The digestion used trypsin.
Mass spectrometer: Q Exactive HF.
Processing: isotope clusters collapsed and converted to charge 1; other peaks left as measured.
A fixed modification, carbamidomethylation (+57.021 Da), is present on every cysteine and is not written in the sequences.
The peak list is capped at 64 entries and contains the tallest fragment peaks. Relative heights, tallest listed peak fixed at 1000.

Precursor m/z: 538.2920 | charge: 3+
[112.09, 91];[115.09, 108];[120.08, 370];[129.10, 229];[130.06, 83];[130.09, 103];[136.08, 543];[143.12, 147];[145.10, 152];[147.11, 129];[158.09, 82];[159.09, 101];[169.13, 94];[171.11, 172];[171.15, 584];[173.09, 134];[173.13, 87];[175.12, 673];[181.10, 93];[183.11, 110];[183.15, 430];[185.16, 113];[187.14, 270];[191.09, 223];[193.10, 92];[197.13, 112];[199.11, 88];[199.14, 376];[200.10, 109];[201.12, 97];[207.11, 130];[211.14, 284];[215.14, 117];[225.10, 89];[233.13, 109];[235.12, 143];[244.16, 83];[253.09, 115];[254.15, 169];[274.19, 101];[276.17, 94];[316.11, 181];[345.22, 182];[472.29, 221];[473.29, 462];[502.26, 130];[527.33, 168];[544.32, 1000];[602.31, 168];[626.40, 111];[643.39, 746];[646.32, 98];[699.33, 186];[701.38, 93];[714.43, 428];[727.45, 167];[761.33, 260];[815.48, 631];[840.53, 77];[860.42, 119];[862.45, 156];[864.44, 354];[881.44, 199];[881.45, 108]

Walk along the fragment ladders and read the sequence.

At charge 3+, a precursor m/z of 538.2920 gives a neutral mass of 1611.854 Da.

y series, C-terminal end first, starting from the mass of water plus a proton (19.018):
y1 175.12: +156.10 = R
y2 274.19: +99.07 = V
y3 345.22: +71.03 = A
y4 473.29: +128.07 = Q
y5 544.32: +71.03 = A
y6 643.39: +99.07 = V
y7 714.43: +71.04 = A
y8 815.48: +101.05 = T
Final y -> MH+: 797.38 = an unread stretch

b ions, from the N-terminus, starting at a proton (1.007):
b2 199.14: +198.13 = a mass that would fit V + V
b(n) 699.33: +500.19 = an unread stretch

From b 699.33, y 815.48 and the neutral mass: 99.06 = V

Putting the steps together: [gap 198.13][gap 500.19]VTAVAQAVR. This is not a full sequence.

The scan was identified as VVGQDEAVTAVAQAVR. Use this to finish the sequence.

198.13 = VV (calculated 198.137)
500.19 = GQDEA (calculated 500.187)
Total: 1611.858 Da calculated, 1611.854 Da from the precursor.

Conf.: secure, 99%
Fragment matches: 112.09: imm. R-NH3, 143.12: int AV-CO, 145.10: int TA-CO, 158.09: y1-NH3, 171.11: int AV, 171.15: a2, 173.09: int TA, 173.13: int VT-CO, 175.12: y1, 183.11: int VT-H2O, 199.14: b2, 200.10: int AQ, 201.12: int VT, 274.19: y2, 316.11: int DEA, 345.22: y3, 473.29: y4, 544.32: y5, 643.39: y6, 699.33: b7, 714.43: y7, 815.48: y8, 881.44: b9-H2O